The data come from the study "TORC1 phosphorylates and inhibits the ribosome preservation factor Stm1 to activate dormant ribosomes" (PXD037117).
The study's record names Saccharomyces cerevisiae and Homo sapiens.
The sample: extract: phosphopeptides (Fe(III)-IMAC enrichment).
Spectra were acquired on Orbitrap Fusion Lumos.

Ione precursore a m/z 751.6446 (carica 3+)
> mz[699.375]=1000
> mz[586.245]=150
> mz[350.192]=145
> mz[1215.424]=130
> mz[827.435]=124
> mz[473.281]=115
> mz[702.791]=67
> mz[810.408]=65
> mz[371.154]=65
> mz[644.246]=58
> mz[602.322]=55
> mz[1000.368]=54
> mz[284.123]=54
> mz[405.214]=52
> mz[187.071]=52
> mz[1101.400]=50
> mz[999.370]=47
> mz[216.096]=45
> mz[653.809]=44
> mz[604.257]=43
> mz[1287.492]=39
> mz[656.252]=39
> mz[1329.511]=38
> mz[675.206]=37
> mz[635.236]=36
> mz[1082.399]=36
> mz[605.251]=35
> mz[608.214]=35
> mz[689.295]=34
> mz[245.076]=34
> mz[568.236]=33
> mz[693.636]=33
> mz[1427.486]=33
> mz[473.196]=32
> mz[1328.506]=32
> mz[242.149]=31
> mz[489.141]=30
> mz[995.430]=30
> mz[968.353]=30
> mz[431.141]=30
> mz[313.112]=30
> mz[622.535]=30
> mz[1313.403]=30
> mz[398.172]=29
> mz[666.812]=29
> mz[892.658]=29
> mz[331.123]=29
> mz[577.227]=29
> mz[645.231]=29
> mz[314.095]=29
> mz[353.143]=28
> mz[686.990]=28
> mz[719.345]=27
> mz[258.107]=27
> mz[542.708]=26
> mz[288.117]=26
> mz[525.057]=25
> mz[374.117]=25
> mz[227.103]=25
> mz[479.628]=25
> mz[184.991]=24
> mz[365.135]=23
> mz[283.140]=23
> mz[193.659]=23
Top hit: ADDEEDLS(+79.97)DENIQPELRGQ [0.99]
Elemental formula: C87H138N25O43P | Intensity explained: 55% | Measured neutral mass: 2251.912 Da
Ion assignments: 187.07 [b2+], 227.10 [internal PE], 242.15 [internal IQ], 245.08 [internal DE], 350.19 [y6++], 374.12 [internal DEE], 405.21 [y7-H2O++], 431.14 [b4+], 473.28 [y4+], 489.14 [internal DDEE], 602.32 [y5+], 675.21 [b6+], 699.38 [y6+], 810.41 [y7-NH3+], 827.44 [y7+], 1215.42 [b11-H3PO4+], 1313.40 [b11+], 1328.51 [b12-H3PO4+], 1329.51 [b12-H3PO4+ isotope]